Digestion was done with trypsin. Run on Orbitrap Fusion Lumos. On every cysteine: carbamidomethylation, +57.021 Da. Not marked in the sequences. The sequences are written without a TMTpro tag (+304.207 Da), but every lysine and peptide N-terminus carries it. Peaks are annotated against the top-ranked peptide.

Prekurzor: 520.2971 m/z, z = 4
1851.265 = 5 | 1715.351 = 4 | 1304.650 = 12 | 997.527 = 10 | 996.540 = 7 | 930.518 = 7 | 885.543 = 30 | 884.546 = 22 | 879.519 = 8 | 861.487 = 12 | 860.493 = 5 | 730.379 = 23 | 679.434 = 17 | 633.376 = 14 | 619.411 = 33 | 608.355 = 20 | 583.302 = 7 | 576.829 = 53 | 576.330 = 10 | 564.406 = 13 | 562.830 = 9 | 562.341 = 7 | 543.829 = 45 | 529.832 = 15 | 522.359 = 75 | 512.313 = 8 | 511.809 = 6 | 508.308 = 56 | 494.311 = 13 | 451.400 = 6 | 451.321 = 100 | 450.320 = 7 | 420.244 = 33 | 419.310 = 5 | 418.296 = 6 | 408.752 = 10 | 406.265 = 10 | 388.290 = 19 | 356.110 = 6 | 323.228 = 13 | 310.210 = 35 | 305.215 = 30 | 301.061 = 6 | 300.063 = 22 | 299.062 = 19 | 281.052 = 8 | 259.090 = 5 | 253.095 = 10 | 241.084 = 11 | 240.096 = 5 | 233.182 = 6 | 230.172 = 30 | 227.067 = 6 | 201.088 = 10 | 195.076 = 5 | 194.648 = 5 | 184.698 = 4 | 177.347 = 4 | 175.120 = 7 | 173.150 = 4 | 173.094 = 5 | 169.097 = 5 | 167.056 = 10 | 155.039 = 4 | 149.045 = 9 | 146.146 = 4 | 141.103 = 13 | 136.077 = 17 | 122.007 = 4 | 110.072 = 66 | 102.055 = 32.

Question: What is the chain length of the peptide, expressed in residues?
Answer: Residues: 10.

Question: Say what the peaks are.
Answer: 102.055 -> imm(E); 136.077 -> imm(Y); 305.215 -> cleaved tag; 310.210 -> y3++; 420.244 -> b1; 451.321 -> y1; 508.308 -> b3++; 522.359 -> y2; 543.829 -> b4++; 583.302 -> b2; 608.355 -> b5++; 619.411 -> y3; 730.379 -> b7++

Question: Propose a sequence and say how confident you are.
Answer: DYKAEEDPAK, near certain

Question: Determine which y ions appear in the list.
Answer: y1, y2 and y3.

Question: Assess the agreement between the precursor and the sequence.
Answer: The error is +3.8 ppm, given a calculated m/z of 520.2951.

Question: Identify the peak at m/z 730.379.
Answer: Peak at m/z 730.379, assigned b7++: the first 7 residues (DYKAEED), charge 2+.